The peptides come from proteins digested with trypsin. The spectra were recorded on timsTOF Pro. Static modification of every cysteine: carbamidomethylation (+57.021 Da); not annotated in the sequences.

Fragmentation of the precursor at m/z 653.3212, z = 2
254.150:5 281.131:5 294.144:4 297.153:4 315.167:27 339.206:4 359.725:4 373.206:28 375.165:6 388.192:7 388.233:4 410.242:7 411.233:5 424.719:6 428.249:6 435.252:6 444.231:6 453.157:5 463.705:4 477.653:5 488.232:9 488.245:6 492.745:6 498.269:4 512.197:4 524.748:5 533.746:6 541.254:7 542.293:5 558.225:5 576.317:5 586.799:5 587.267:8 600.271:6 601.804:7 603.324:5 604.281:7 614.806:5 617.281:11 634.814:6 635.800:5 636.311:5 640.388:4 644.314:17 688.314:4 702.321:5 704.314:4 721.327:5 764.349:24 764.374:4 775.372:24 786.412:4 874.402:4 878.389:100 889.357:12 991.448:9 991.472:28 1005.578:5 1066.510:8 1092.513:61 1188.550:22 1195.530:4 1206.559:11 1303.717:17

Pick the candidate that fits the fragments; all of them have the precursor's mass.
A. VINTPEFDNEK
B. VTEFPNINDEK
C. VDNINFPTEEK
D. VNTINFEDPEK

Answer: D
Matches among the b and y ions: 3 for A, 1 for B, 1 for C and 11 for D.

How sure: high
Fragment ions:
373.206	y3
488.232	y4
617.281	y5
764.349	y6
878.389	y7
991.472	y8
1092.513	y9
1206.559	y10
315.167	b3
428.249	b4
542.293	b5
1188.550	y10-H2O
297.153	b3-H2O
410.242	b4-H2O
644.314	prec-H2O++